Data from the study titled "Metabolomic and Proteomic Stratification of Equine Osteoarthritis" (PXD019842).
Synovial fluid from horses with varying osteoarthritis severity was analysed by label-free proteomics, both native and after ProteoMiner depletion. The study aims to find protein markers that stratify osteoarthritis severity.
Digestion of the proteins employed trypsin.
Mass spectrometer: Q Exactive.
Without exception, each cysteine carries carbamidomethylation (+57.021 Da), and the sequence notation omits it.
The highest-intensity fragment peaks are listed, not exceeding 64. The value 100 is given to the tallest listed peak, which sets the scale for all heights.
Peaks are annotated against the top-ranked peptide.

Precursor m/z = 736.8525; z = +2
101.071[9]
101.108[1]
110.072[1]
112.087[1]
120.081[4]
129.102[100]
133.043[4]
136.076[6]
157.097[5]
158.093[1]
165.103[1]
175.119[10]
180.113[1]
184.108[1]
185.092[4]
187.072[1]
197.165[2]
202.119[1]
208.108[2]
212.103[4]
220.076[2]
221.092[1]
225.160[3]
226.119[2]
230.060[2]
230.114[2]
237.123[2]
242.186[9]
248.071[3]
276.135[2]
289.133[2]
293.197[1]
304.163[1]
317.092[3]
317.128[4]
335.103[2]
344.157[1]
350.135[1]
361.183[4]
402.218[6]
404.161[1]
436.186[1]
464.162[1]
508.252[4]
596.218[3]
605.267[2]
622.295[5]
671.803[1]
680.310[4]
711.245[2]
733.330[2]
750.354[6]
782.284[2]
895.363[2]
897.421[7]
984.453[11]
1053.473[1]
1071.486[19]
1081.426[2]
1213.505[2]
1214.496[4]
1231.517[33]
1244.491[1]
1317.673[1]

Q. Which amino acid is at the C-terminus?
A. Arginine (R).

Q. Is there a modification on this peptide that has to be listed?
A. No, none.

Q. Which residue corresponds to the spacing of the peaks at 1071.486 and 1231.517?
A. Observed difference: 160.031. Matching residue: cysteine (C) with carbamidomethylation. Residue mass: 160.031.

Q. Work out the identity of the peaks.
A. 101.071 (imm Q); 101.108 (imm K); 112.087 (imm R-NH3); 120.081 (imm F); 133.043 (imm C(cam)); 158.093 (y1-NH3); 175.119 (y1); 187.072 (int. GE); 220.076 (int. CS-CO); 225.160 (b2-NH3); 230.060 (int. CS-H2O); 242.186 (b2); 248.071 (int. CS); 276.135 (int. FQ); 289.133 (int. KC); 304.163 (y2); 317.092 (int. CSS-H2O); 335.103 (int. CSS); 344.157 (y3-NH3); 361.183 (y3); 402.218 (b3); 508.252 (y4); 605.267 (y5-NH3); 622.295 (y5); 680.310 (y11 2+); 733.330 (y6-NH3); 750.354 (y6); 897.421 (y7); 984.453 (y8); 1053.473 (y9-H2O); 1071.486 (y9); 1213.505 (y10-H2O); 1214.496 (y10-NH3); 1231.517 (y10)

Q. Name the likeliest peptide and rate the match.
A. LKCSSFQNFGER (firm)

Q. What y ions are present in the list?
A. y1, y2, y3, y4, y5, y6, y7, y8, y9, y10 and y11.